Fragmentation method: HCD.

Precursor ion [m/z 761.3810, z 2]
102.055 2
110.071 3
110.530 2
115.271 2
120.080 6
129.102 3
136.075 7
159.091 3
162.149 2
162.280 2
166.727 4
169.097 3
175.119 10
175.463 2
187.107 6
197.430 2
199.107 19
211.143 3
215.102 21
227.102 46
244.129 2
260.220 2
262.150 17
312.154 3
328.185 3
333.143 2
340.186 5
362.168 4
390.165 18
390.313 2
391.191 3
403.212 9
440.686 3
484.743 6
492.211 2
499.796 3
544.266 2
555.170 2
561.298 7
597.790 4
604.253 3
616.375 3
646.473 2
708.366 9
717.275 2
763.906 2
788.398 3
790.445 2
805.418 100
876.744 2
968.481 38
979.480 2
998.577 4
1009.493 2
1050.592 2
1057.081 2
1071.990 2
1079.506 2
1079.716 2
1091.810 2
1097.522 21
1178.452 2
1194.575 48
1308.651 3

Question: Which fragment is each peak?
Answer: y(1) +R = 175.119, y(2) +S = 262.150, y(3) +E = 391.191, y(5) +GL = 561.298, y(6) +F = 708.366, y(7) +P = 805.418, y(7)^2+ = 403.212, y(8) +Y = 968.481, y(8)^2+ = 484.743, y(9) +E = 1097.522, y(10) +P = 1194.575, y(10)^2+ = 597.790, b(2) +VD = 215.102, b(3) +L = 328.185, y(5)-NH3 = 544.266, y(7)-NH3 = 788.398, y(9)-H2O = 1079.506, a(2) = 187.107, internal PE-CO = 199.107, internal LP = 211.143, internal PE = 227.102, internal LPE = 340.186, internal PEY = 390.165, immonium E = 102.055, immonium F = 120.080, immonium Y = 136.075

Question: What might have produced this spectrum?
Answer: VDLPEYPFGLESR
Confidence: 99%

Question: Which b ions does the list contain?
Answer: b2 and b3.

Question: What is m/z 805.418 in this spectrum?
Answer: mz=805.418; ion=y(7); description=the last 7 residues (PFGLESR), charge 1+

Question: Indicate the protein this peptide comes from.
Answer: S-methylmethionine--homocysteine S-methyltransferase BHMT2 (BHMT2, Q9H2M3), residues 253 to 265.

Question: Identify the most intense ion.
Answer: The annotation at m/z 805.418 is y(7), which stands for the last 7 residues (PFGLESR), charge 1+.